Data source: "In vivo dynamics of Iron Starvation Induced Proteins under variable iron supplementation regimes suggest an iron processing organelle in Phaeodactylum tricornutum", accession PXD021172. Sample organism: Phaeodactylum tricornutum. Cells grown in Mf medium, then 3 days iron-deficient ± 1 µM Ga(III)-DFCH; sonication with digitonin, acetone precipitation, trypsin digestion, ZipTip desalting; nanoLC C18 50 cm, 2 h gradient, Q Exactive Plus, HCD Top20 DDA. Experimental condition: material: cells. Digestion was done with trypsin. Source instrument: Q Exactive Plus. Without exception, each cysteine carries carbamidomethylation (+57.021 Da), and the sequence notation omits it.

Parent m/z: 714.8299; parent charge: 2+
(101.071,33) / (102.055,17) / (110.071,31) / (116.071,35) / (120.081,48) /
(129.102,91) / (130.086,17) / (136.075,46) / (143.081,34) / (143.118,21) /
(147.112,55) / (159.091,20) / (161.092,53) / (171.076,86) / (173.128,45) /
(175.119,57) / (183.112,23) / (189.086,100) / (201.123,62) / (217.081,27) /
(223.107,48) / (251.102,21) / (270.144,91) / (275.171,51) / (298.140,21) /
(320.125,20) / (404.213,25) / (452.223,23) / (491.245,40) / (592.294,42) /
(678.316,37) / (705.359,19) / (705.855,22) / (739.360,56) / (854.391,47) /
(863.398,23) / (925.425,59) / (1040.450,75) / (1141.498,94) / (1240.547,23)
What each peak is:
imm. E	102.055
imm. F	120.081
y1-H2O	129.102
y1-NH3	130.086
y1	147.112
a2	161.092
b2-H2O	171.076
b2	189.086
y2-NH3	201.123
internal TD	217.081
b3-H2O	270.144
y3	275.171
y4	404.213
y5	491.245
y6	592.294
y7	739.360
y8	854.391
y9	925.425
y10	1040.450
y11	1141.498
Best candidate: STVTDADFTSEGAK - very high, 99%
Mods: none
Molecular formula: C59H93N15O26
Calculated monoisotopic mass: 1427.6416 Da
Bonds covered: 11 of 13
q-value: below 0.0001
Protein's organism: Phaeodactylum tricornutum